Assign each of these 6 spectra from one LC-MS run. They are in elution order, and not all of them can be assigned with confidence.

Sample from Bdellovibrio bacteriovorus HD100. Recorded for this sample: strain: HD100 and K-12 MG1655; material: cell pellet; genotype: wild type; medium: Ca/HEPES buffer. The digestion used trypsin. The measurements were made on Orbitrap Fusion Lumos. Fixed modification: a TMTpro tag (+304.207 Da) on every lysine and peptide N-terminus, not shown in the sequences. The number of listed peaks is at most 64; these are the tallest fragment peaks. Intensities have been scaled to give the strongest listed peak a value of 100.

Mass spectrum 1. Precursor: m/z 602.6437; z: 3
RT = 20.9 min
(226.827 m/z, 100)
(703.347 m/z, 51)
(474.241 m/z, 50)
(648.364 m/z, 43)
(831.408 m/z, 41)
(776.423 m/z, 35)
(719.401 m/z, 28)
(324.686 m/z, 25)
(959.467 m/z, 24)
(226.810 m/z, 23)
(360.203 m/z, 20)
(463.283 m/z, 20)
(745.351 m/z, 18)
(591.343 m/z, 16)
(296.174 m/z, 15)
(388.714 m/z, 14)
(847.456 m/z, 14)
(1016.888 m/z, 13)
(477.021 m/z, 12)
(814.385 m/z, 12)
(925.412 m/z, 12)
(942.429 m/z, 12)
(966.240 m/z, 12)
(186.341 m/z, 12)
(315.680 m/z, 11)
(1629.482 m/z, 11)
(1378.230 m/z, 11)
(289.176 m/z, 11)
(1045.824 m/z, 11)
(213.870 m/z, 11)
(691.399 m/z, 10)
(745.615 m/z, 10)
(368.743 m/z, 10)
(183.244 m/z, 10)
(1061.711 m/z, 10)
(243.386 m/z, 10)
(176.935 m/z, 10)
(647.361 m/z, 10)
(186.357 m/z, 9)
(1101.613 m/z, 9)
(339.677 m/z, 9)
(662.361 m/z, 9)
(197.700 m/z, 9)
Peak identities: nothing assigned
Candidate sequences: none found

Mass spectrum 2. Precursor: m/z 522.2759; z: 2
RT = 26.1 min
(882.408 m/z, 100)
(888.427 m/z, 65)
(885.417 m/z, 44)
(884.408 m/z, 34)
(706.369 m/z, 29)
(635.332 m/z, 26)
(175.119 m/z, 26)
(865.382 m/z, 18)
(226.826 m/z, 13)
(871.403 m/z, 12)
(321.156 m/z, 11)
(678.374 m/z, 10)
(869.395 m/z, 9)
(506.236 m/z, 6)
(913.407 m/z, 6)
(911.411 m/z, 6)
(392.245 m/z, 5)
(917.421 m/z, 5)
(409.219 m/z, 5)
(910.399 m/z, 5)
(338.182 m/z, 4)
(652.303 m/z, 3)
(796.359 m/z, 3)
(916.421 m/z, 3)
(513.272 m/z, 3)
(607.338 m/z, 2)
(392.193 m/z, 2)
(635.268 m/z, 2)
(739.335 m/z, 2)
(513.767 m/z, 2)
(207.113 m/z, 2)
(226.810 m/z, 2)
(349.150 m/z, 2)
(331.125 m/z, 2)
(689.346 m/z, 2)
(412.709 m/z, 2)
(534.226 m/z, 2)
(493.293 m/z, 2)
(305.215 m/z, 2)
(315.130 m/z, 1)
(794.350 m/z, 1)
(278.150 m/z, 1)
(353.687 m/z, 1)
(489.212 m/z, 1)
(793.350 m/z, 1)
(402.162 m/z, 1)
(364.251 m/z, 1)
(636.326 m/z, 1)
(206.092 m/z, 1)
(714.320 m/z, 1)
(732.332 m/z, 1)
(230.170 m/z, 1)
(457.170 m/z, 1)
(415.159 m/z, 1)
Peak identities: 175.12 [y1 +R] | 338.18 [y2 +Y] | 409.22 [y3 +A] | 652.30 [y6 +GGE] | 392.25 [b1 +S] | 635.33 [b4 +GGE] | 706.37 [b5 +A] | 321.16 [y2-NH3] | 392.19 [y3-NH3] | 364.25 [a1] | 607.34 [a4] | 678.37 [a5] | 513.27 [p-H2O++] | 513.77 [p-NH3++] | 315.13 [internal-GGEA] | 305.22 [whole tag]
Candidate sequences:
#1 SGGEAYR (prob. 0.50)

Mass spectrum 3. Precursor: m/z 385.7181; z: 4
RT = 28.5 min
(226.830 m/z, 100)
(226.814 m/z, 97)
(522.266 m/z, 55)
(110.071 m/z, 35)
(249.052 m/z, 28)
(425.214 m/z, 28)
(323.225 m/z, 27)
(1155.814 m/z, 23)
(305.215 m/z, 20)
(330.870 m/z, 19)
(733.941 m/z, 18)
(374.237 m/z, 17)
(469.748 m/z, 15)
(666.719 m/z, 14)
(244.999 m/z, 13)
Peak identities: nothing assigned
Candidate sequences: not identified

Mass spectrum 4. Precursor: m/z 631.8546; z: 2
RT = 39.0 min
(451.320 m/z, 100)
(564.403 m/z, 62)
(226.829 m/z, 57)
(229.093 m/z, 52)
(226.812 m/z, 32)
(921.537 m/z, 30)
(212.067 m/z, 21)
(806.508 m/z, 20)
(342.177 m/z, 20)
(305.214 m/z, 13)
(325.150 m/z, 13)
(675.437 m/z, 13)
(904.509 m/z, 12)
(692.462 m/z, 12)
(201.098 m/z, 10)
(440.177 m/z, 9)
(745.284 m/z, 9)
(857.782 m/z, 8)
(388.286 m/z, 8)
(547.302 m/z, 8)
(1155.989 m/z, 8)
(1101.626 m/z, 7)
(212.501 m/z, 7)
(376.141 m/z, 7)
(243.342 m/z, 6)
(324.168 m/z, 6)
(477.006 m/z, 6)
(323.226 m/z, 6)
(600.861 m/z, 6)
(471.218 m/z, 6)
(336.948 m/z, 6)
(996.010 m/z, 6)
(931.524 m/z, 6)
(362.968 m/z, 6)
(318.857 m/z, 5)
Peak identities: nothing assigned
Candidate sequences: unknown

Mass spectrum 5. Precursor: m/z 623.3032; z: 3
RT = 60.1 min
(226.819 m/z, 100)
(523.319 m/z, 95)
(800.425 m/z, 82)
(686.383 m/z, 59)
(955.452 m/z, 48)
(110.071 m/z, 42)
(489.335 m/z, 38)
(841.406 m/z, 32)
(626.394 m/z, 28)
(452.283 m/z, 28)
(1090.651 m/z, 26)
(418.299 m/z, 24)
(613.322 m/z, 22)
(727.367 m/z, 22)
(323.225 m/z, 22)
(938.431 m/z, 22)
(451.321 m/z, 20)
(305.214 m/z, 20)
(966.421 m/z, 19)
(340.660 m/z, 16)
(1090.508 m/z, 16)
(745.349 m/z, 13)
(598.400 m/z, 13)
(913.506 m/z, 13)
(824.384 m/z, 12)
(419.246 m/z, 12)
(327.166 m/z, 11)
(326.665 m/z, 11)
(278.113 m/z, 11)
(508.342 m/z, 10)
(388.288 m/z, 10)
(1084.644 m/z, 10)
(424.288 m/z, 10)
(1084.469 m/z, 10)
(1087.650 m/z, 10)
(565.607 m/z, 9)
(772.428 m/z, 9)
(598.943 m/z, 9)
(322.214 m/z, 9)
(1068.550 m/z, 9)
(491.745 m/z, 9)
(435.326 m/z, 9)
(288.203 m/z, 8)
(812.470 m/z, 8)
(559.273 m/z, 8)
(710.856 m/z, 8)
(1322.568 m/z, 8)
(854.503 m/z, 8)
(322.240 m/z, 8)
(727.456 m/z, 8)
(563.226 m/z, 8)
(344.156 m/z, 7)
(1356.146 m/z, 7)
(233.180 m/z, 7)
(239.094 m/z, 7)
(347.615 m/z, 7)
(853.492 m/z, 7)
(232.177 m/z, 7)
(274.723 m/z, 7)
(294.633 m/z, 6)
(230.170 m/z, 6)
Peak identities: nothing assigned
Candidate sequences: unidentified
Some peaks fit a peptide that may have been co-isolated: FAYNINNNGHMLR (3+, m/z 623.32): 288.20 [y2] | 419.25 [y3] | 523.32 [b2] | 613.32 [y5] | 686.38 [b3] | 727.37 [y6] | 800.43 [b4] | 841.41 [y7] | 913.51 [b5] | 955.45 [y8]

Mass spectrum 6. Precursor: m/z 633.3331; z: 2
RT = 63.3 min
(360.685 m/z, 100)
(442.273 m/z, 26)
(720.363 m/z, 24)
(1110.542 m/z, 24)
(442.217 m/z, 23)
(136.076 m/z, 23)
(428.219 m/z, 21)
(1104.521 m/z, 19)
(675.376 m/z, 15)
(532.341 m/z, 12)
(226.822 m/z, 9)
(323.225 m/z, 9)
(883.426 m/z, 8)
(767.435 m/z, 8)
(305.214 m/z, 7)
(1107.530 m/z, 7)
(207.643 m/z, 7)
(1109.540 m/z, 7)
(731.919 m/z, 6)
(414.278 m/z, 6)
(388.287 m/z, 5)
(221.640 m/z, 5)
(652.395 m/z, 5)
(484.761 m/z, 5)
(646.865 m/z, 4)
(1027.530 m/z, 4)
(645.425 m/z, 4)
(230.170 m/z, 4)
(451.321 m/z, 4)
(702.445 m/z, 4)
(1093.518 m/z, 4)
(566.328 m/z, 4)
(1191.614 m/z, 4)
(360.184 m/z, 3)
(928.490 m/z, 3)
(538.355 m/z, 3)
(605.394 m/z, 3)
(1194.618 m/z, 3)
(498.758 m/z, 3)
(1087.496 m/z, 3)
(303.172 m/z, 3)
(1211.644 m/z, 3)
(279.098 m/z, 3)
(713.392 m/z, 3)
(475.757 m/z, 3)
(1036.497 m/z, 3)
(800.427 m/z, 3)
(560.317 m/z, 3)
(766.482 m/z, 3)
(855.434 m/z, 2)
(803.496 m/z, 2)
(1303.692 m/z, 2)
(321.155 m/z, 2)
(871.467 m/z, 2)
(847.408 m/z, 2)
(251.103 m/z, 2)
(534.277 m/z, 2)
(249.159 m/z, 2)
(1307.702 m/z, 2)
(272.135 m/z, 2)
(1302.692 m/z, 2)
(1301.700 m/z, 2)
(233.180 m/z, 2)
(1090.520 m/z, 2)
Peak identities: 847.41 [y7] | 566.33 [b2 +NF] | 713.39 [b3 +F] | 800.43 [b4 +S] | 871.47 [b5 +A] | 928.49 [b6 +G] | 321.16 [y2-NH3] | 136.08 [imm Y] | 305.21 [whole tag]
Candidate sequences:
#1 NFFSAGYR (prob. 0.85)
Mass error: -0.7 ppm | Bonds covered: 6 of 7 | Source protein: Metallo-beta-lactamase superfamily protein (Bd3353, Q6MI25)